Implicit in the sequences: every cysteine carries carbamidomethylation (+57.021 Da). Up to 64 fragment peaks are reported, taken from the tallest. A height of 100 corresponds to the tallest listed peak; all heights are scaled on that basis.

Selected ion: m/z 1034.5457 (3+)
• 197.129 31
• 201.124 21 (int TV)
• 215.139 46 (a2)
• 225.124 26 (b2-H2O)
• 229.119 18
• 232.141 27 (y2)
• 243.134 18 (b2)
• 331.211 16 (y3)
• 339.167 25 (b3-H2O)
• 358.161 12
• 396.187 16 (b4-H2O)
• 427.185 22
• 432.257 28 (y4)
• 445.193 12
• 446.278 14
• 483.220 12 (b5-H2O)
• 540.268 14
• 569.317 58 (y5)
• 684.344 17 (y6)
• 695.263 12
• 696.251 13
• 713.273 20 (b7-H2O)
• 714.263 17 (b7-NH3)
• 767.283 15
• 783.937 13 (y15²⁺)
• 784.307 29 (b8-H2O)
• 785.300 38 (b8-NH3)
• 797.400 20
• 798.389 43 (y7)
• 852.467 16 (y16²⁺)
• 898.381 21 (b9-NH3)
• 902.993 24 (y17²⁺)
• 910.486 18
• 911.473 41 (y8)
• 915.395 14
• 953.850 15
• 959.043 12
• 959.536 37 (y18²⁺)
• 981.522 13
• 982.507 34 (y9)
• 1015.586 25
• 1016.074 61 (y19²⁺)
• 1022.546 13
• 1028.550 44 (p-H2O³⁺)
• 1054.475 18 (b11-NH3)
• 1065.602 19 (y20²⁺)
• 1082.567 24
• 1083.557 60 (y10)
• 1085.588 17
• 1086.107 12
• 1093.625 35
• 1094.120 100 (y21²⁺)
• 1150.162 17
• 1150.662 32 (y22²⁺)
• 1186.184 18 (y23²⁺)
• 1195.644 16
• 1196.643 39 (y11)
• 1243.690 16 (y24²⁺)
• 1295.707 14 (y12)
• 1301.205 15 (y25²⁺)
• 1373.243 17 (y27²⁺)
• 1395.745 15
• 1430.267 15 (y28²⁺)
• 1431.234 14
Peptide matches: {"ELNGSDDALGVLITHGTLVITALNN(deam)HTVGR": "near certain"}
Calculated mass: 3100.6153 Da; Intensity explained: 71%; Bonds covered: 24 of 29; Protein's organism: Homo sapiens; Measured neutral mass: 3100.615 Da; Order not fixed by the main ion series: E1-L2, G4-S5, G16-L18, G29-R30

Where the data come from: The sample was prepared from Homo sapiens. The digestion used trypsin. For these spectra the fragmentation method was HCD.